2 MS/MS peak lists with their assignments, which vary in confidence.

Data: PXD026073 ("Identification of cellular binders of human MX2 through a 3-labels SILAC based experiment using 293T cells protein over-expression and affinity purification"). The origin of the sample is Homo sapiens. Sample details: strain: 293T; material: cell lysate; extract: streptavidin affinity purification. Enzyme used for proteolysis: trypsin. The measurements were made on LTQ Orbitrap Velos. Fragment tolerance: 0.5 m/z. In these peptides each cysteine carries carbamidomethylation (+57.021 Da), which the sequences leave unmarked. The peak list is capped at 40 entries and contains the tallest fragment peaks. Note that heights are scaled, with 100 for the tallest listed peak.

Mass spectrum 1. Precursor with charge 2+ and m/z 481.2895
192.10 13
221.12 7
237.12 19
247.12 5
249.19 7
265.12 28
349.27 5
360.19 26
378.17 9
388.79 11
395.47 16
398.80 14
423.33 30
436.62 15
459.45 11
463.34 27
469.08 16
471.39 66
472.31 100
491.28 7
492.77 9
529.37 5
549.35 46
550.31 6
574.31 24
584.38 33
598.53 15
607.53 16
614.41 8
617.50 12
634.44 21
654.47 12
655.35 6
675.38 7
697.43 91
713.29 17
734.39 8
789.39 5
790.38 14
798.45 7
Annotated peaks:
* 471.39 = y4
* 584.38 = y5 +I
* 697.43 = y6 +I
* 349.27 = y6++
* 265.12 = b2 +YT
* 378.17 = b3 +I
* 491.28 = b4 +I
* 247.12 = b2-H2O
* 360.19 = b3-H2O
* 237.12 = a2
* 463.34 = a4
* 472.31 = precursor-H2O++
Best candidate: YTIIPLNK
Certainty: leaning
Next best: nothing close

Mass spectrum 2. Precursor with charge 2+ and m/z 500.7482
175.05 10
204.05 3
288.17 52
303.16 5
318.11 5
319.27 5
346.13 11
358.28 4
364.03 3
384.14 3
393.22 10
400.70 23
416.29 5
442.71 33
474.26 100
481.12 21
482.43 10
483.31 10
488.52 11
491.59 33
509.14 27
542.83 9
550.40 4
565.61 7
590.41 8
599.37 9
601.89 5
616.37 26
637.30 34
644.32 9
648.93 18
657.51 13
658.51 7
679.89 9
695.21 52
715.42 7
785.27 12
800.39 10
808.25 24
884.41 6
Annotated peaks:
* 175.05 = y1 +R
* 288.17 = y2 +L
* 474.26 = y3 +W
* 637.30 = y4 +Y
* 800.39 = y5 +Y
* 400.70 = y5++
* 364.03 = b3 +EAY
* 346.13 = b3-H2O
* 509.14 = b4-H2O
* 695.21 = b5-H2O
* 808.25 = b6-H2O
* 491.59 = precursor-H2O++
Best candidate: EAYYWLR
Certainty: fairly confident
Next best: nothing close
Monoisotopic mass: 999.4814 Da; Matched intensity: 58%; Protein's organism: Homo sapiens